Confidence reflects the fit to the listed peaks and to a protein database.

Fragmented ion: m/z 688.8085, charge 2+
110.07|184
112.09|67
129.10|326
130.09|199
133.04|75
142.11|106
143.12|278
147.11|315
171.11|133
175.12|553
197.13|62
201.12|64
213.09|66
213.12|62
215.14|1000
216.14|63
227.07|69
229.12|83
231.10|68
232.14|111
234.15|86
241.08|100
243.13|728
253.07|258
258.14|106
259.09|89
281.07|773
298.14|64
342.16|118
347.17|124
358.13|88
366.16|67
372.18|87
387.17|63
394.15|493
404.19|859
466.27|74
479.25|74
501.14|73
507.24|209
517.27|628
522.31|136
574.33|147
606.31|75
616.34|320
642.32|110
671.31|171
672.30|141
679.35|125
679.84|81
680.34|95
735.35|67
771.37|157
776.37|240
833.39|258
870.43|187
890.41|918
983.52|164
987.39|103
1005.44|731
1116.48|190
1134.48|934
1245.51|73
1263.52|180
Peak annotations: y1 175.12, y3 347.17, y4 404.19, y5 517.27, y6 616.34, y7 776.37, y8 833.39, y9 890.41, y10 1005.44, y11 1134.48, y12 1263.52, b2 243.13, b3 372.18, y11-H2O 1116.48, y12-H2O 1245.51, a2 215.14, int(IG-CO) 143.12, int(IG) 171.11, int(EE-CO) 231.10, int(EE-H2O) 241.08, int(EE) 259.09, immonium R-NH3 112.09, immonium C(cam) 133.04
Rank 1: LEEDGGC[Carbamidomethyl]VIGGDR
Reliability: secure, 99%
Calculated mass: 1375.6038 Da
Precursor error: -1.0 ppm
Explained intensity: 59%
Bonds covered: 11 of 12
Protein match: Deubiquitinating protein VCPIP1 (Vcpip1, Q8CDG3)
Protein's organism: Mus musculus
Observed mass: 1375.602 Da

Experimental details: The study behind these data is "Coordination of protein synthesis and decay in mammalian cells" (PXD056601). Derived from Mus musculus. Enzyme: trypsin. Data were collected with HCD fragmentation on Orbitrap Exploris 480.